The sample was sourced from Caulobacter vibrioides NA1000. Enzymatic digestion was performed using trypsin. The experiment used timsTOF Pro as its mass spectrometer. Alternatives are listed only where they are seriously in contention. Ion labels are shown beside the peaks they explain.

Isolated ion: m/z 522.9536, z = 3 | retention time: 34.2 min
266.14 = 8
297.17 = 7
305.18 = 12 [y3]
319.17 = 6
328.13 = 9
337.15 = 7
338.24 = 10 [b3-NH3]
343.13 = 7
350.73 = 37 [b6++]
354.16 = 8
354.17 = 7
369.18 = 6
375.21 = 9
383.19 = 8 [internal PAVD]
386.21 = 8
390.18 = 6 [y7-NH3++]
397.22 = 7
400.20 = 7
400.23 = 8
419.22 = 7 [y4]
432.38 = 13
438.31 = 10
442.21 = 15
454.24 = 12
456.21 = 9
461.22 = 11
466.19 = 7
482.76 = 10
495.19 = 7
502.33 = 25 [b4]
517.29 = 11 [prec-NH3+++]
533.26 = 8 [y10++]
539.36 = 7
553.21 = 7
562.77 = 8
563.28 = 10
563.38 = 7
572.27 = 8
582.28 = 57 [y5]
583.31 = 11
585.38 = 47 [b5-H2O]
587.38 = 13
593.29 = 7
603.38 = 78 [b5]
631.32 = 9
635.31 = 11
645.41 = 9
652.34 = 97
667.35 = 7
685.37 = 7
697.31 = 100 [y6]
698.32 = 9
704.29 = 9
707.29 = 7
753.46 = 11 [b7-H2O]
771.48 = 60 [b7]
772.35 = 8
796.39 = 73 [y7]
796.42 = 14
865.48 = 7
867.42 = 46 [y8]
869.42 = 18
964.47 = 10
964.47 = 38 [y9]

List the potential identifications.
KLLFTPAVDYNTGK
Certainty: almost certain

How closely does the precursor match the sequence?
Calculated m/z 522.9557 implies an error of -4.1 ppm.

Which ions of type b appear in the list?
b4, b5, b6 and b7.

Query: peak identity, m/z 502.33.
The peak at m/z 502.33 belongs to b4, i.e. the first 4 residues (KLLF), charge 1+.